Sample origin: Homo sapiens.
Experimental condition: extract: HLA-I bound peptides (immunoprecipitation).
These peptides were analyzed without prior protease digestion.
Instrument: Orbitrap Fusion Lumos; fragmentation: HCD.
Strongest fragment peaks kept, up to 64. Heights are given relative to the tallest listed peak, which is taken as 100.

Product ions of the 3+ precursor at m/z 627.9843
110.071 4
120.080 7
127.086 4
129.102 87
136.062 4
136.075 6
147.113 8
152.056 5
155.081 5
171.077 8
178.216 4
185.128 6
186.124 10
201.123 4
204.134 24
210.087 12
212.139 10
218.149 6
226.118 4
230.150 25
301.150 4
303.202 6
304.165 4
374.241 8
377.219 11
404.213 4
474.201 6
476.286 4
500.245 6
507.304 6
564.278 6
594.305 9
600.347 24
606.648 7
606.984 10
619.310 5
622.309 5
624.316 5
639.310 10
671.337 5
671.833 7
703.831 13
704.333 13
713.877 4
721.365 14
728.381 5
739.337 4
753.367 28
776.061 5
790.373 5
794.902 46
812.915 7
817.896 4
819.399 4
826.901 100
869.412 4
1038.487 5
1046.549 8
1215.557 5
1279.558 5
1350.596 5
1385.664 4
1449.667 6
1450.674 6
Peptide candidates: {"TKFVEGAREVEM[Oxidation]DAVGK": "99%"}
Modifications: oxidation on M12
Elemental formula: C80H132N22O28S
Theoretical neutral mass: 1880.9302 Da
Backbone bonds with an ion: 9 of 16
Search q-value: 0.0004
Protein: Carbamoyl-phosphate synthase [ammonia], mitochondrial (CPS1, P31327)
Neutral mass: 1880.931 Da
Order not fixed by the main ion series: G6-D13
Marked peaks:
110.071 4 unknown
120.080 7 imm. F
127.086 4 unknown
129.102 87 y1-18
136.062 4 unknown
136.075 6 unknown
147.113 8 y1
152.056 5 unknown
155.081 5 unknown
171.077 8 unknown
178.216 4 unknown
185.128 6 unknown
186.124 10 y2-18
201.123 4 unknown
204.134 24 y2
210.087 12 unknown
212.139 10 b2-18
218.149 6 unknown
226.118 4 unknown
230.150 25 b2
301.150 4 unknown
303.202 6 y3
304.165 4 unknown
374.241 8 y4
377.219 11 b3
404.213 4 unknown
474.201 6 unknown
476.286 4 b4
500.245 6 unknown
507.304 6 unknown
564.278 6 unknown
594.305 9 y16^3
600.347 24 unknown
606.648 7 p-64^3
606.984 10 p-64^3 iso1
619.310 5 unknown
622.309 5 p-17^3
624.316 5 unknown
639.310 10 y12^2
671.337 5 unknown
671.833 7 y13-64^2
703.831 13 y13^2
704.333 13 y13^2 iso1
713.877 4 unknown
721.365 14 y14-64^2
728.381 5 unknown
739.337 4 unknown
753.367 28 y14^2
776.061 5 unknown
790.373 5 b14^2
794.902 46 y15-64^2
812.915 7 unknown
817.896 4 y15-18^2
819.399 4 unknown
826.901 100 y15^2
869.412 4 unknown
1038.487 5 unknown
1046.549 8 unknown
1215.557 5 unknown
1279.558 5 unknown
1350.596 5 unknown
1385.664 4 unknown
1449.667 6 unknown
1450.674 6 unknown